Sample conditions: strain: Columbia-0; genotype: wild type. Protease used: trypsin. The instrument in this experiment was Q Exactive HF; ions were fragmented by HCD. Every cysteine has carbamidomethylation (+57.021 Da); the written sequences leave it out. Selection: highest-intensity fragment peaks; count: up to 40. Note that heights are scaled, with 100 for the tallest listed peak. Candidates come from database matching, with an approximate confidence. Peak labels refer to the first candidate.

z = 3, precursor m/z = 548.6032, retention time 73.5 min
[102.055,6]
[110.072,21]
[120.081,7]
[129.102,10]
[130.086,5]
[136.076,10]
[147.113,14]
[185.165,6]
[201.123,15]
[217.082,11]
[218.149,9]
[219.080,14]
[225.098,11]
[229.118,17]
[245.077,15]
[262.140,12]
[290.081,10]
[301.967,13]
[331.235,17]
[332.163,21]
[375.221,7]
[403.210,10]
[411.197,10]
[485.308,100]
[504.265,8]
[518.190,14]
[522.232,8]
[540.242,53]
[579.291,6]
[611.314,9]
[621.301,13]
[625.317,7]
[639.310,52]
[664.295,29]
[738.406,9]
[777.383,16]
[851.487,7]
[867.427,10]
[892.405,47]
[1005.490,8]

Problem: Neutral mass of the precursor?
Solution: The value is 1642.788 Da, the product of (m/z − 1.00728) and 3.

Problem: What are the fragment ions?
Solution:
| m/z | ion |
|---|---|
| 147.113 | y(1) +K |
| 262.140 | y(2) +D |
| 375.221 | y(3) +I |
| 504.265 | y(4) +E |
| 664.295 | y(5) +C |
| 777.383 | y(6) +I |
| 892.405 | y(7) +D |
| 1005.490 | y(8) +I |
| 225.098 | b(2) +HS |
| 411.197 | b(4) +SV |
| 540.242 | b(5) +E |
| 639.310 | b(6) +V |
| 867.427 | b(8) +ID |
| 129.102 | y(1)-H2O |
| 130.086 | y(1)-NH3 |
| 522.232 | b(5)-H2O |
| 621.301 | b(6)-H2O |
| 611.314 | a(6) |
| 201.123 | int VE-CO |
| 229.118 | int VE |
| 290.081 | int CE |
| 518.190 | int DICE |
| 102.055 | imm(E) |
| 110.072 | imm(H) |

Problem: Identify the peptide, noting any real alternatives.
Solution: HSSVEVIDICEIDK (secure)